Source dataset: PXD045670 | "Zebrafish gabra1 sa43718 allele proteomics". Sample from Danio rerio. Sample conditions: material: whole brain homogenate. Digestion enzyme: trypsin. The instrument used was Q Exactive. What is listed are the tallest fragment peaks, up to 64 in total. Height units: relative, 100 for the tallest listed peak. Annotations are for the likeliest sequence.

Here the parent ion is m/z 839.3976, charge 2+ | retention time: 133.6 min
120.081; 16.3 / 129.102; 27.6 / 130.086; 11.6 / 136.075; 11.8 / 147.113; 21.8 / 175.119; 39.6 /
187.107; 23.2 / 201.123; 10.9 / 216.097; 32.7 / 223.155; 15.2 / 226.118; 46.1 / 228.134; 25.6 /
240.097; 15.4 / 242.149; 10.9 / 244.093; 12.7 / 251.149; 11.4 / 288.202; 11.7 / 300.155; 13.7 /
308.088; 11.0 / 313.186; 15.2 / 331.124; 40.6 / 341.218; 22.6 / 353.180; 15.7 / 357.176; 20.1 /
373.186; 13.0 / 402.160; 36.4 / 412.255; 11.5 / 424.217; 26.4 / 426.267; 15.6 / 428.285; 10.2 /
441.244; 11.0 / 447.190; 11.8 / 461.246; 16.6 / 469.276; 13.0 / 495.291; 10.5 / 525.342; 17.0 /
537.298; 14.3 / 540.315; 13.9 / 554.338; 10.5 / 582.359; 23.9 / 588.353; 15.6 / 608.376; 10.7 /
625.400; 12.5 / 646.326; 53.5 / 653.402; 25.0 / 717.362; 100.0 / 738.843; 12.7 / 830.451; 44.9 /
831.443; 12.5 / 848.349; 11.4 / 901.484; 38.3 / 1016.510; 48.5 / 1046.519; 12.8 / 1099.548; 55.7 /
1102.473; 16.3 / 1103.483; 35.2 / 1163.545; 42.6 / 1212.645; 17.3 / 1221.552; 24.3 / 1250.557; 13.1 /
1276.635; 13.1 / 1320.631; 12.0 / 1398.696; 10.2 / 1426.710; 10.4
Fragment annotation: 175.12 y1 +R, 461.25 y4 +SQA, 646.33 y6 +GQ, 717.36 y7 +A, 830.45 y8 +I, 901.48 y9 +A, 1016.51 y10 +D, 1163.55 y11 +M[+15.9949], 1276.64 y12 +I, 216.10 b2 +SQ, 331.12 b3 +D, 402.16 b4 +A, 848.35 b8, 1099.55 y11-CH4SO, 1398.70 y14-CH4SO, 242.15 internal-IAG, 300.16 internal-DAI, 313.19 internal-AIAG, 447.19 internal-DAIM[+15.9949]
Matches:
1. SQDAIM[+15.9949]DAIAGQSQAR	high, 99%
Theoretical neutral mass: 1676.7788 Da
Share of listed intensity explained: 46%
Bonds covered: 11 of 15
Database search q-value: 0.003
Source protein: LIM domain-binding protein 3a isoform X3 (ldb3a, A0AC58H295)
Species: Danio rerio
Termini: one end was not made by the enzyme